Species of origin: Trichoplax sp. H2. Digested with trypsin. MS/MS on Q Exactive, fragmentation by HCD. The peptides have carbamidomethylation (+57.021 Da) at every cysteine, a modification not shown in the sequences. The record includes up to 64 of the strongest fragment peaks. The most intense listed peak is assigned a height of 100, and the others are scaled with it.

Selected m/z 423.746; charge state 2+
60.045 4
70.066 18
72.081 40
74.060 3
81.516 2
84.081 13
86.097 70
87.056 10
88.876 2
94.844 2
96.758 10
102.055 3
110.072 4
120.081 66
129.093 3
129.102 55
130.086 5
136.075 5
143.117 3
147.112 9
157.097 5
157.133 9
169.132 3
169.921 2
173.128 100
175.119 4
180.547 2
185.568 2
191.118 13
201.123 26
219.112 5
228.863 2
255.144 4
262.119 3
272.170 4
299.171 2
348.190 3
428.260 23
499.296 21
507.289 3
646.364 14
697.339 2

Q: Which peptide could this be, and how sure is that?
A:
1. SIFAGVPR (0.98)

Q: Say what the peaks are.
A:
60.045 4 a1+
70.066 18 imm. P
72.081 40 imm. V
74.060 3 ?
81.516 2 ?
84.081 13 ?
86.097 70 imm. L/I
87.056 10 ?
88.876 2 ?
94.844 2 ?
96.758 10 ?
102.055 3 ?
110.072 4 ?
120.081 66 imm. F
129.093 3 ?
129.102 55 internal GV-CO
130.086 5 ?
136.075 5 ?
143.117 3 ?
147.112 9 ?
157.097 5 internal GV
157.133 9 ?
169.132 3 ?
169.921 2 ?
173.128 100 a2+
175.119 4 y1+
180.547 2 ?
185.568 2 ?
191.118 13 internal FA-CO
201.123 26 b2+
219.112 5 internal FA
228.863 2 ?
255.144 4 y2-NH3+
262.119 3 ?
272.170 4 y2+
299.171 2 ?
348.190 3 b3+
428.260 23 y4+
499.296 21 y5+
507.289 3 ?
646.364 14 y6+
697.339 2 ?

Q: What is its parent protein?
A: Surfeit locus protein 4 (TRIADDRAFT_20615, B3RPE1, Trichoplax adhaerens), residues 146 to 153.